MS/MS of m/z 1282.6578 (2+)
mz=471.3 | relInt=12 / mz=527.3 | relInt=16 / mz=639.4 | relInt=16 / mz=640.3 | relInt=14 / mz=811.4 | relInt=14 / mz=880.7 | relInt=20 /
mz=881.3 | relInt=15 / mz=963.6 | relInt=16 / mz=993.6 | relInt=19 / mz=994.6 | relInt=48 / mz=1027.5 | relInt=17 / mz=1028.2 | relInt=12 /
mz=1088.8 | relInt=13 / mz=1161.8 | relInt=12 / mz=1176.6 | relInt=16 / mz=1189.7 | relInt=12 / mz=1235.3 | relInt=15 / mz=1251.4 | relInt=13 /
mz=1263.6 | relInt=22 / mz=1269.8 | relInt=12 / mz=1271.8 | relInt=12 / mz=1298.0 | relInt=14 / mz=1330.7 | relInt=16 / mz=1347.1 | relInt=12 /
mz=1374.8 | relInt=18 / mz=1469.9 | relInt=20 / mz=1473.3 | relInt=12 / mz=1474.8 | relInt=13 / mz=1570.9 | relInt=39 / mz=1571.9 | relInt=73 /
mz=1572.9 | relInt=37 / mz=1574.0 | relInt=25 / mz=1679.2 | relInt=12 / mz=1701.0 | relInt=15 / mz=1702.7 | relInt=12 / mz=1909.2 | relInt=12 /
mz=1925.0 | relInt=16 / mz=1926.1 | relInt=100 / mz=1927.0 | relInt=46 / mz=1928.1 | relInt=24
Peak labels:
471.3 → y5-H2O
639.4 → b6
963.6 → y18++
994.6 → b9
1028.2 → y19++
1176.6 → y22++
1269.8 → y12
1570.9 → y15
1926.1 → y18
1927.0 → y18 isotope
Best match: VIIAIEPQ[+0.9840]EPGFGYEFVNAVTGGR [about even, 40%]; else VIIAIEPQEPGFGYEFVN[+0.9840]AVTGGR [less likely, 30%]

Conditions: The biological source of the sample is Cutibacterium granulosum DSM 20700. Proteins were subjected to digestion with trypsin. Peptides were fragmented with CID and the spectra were recorded on Orbitrap Fusion Lumos. MS2 resolution: low (0.5 m/z tolerance).